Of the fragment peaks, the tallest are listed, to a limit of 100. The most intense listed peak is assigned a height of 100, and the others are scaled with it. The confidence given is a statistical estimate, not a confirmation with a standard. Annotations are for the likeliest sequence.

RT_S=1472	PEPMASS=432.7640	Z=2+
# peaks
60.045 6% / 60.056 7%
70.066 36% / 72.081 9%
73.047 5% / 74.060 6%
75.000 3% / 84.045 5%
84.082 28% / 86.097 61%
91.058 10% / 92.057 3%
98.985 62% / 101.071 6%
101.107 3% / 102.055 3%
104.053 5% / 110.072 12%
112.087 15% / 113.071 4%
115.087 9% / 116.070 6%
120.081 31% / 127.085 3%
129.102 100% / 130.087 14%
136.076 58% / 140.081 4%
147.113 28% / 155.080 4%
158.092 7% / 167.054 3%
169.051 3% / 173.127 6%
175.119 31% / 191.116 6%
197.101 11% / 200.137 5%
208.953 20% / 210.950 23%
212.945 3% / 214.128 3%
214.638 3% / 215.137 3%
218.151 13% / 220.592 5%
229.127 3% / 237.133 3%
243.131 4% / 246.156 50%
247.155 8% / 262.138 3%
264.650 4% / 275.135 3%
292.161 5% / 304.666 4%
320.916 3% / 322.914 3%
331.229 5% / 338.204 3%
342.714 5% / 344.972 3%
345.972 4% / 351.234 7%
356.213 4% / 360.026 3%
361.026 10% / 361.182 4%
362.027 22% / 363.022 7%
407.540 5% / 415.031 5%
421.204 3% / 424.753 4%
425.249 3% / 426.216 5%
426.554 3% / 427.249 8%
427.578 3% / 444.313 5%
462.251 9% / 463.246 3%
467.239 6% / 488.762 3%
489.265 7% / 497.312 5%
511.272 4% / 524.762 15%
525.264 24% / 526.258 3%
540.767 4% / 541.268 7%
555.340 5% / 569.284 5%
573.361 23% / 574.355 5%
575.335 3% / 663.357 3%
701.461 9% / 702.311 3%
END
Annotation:
147.113 → y1+
218.151 → y2+
331.229 → y3+
444.313 → y4+
573.361 → y5+
701.461 → y6+
351.234 → y6++
292.161 → b2+
421.204 → b3+
129.102 → y1-H2O+
130.087 → y1-NH3+
555.340 → y5-H2O+
342.714 → y6-NH3++
275.135 → b2-NH3+
84.045 → imm(E-H2O)
84.082 → imm(K-NH3)
86.097 → imm(L/I)
101.107 → imm(K)
102.055 → imm(E)
136.076 → imm(Y)
Peptide candidates: {"YKELLAK": "99%"}
PTMs: none | Formula: C41H69N9O11 | Intensity explained: 36% | Bond coverage: 6 of 6 | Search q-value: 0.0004 | Organism: Homo sapiens | Neutral mass: 863.513 Da | Stretches of unproven order: none

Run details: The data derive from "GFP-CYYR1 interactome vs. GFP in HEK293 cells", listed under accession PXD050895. Species: Homo sapiens. The study asks which proteins interact with the previously uncharacterised protein CYYR1. HEK293 cells were transfected with GFP-CYYR1 or GFP alone, and lysates were purified on GFP-Trap resin and compared by label-free quantitative proteomics, with five biological replicates per condition. The sample: strain: HEK293; material: cell lysate; extract: GFP-Trap affinity pull-down. The protein sample was treated with trypsin for digestion. The fragmentation method was HCD, and the measurements were made on Q Exactive HF-X.